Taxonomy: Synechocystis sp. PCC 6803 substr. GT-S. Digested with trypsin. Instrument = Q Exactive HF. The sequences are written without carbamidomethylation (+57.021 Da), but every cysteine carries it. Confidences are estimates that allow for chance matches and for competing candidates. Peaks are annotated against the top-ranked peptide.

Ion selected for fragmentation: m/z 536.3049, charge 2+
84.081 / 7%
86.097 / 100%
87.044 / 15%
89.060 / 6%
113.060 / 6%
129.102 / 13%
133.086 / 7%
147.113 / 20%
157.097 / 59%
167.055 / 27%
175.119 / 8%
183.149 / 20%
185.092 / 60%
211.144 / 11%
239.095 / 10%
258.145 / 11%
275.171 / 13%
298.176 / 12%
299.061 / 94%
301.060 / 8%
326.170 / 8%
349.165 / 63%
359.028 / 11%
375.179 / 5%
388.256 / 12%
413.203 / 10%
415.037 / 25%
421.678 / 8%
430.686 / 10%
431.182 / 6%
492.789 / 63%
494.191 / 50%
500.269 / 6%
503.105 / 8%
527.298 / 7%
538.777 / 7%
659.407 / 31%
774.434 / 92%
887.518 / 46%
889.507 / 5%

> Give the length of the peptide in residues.
Peptide length = 10 residues.

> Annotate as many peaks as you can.
86.10 = L/I immonium, 774.43 = y(7), 492.79 = y(9)²⁺, 185.09 = b(2), 157.10 = a(2), 887.52 = y(8), 659.41 = y(6), 147.11 = y(1), 183.15 = int. PI-CO, 275.17 = y(2), 129.10 = y(1)-H2O, 388.26 = y(3), 298.18 = b(3), 258.15 = y(2)-NH3, 211.14 = int. PI, 413.20 = b(4), 326.17 = int. PID, 527.30 = p-H2O²⁺, 84.08 = K-NH3 immonium

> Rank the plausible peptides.
SPIDGTLLQK
Confidence: confident, 99%

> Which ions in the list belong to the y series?
y1, y2, y3, y6, y7, y8 and y9.

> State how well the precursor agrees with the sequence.
By calculation the m/z is 536.3059, which means an error of -1.8 ppm.

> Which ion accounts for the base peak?
Assignment for m/z 86.097: L/I immonium, i.e. the immonium ion of leucine or isoleucine.